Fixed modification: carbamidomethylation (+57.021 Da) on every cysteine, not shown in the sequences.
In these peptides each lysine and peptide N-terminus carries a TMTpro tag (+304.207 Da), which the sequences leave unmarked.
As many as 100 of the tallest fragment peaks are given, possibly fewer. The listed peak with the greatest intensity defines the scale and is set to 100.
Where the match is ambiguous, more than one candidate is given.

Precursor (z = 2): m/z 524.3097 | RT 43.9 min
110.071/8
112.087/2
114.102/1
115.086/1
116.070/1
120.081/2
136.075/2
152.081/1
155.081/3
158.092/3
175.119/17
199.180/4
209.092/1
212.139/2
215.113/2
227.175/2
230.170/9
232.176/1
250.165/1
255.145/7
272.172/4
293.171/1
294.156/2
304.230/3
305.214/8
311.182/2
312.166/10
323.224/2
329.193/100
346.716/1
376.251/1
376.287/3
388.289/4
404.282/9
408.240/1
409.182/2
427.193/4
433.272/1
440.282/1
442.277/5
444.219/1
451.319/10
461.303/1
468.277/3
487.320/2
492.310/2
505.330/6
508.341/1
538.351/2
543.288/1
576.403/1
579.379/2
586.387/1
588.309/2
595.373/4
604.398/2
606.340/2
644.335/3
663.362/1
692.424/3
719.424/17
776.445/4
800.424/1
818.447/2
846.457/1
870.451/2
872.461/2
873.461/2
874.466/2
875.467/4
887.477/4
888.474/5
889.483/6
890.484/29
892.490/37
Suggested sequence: VTVDGPR
Conf.: 99%
Precursor error: +0.3 ppm
Share of listed intensity explained: 52%
Labelled peaks:
ion	m/z
immonium R-NH3	112.087
internal GP	155.081
y1-NH3	158.092
y1	175.119
y2-NH3	255.145
y2	272.172
whole tag	305.214
y3-H2O	311.182
y3-NH3	312.166
y3	329.193
a1	376.287
b1	404.282
y4-NH3	427.193
y4	444.219
b2-H2O	487.320
b2	505.330
y5	543.288
a3	576.403
b3-H2O	586.387
b3	604.398
y6	644.335
b4	719.424
b5	776.445

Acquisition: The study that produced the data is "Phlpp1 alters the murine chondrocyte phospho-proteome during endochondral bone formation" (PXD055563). This sample is of Mus musculus origin. Sample conditions: material: chondrocytes; extract: total protein (unenriched); fraction: 11. enzyme=trypsin. Spectra from Orbitrap Fusion Lumos.